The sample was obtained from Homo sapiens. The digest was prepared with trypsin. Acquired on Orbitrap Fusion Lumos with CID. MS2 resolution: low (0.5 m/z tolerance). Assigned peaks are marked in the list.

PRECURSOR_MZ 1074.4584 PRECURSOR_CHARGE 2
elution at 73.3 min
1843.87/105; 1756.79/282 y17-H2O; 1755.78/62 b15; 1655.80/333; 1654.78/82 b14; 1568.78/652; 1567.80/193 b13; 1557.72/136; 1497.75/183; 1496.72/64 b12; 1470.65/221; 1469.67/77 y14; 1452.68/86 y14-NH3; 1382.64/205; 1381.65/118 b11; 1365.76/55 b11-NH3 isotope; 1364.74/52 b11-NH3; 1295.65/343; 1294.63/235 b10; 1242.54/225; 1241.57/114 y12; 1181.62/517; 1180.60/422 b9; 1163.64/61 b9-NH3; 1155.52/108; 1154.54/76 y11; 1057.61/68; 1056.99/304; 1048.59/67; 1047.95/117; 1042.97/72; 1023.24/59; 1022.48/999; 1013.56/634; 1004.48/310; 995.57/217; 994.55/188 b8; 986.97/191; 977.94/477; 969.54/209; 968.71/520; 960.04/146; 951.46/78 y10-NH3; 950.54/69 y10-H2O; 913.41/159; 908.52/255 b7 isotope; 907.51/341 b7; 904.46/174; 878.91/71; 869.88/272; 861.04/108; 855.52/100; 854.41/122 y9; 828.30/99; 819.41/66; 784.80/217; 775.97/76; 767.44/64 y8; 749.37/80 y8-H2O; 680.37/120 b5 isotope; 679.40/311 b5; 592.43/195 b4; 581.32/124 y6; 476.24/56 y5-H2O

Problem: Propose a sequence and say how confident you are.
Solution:
* [+229.1629]-SGAM[+15.9949]SPMSWNSDASTSEAS - 0.99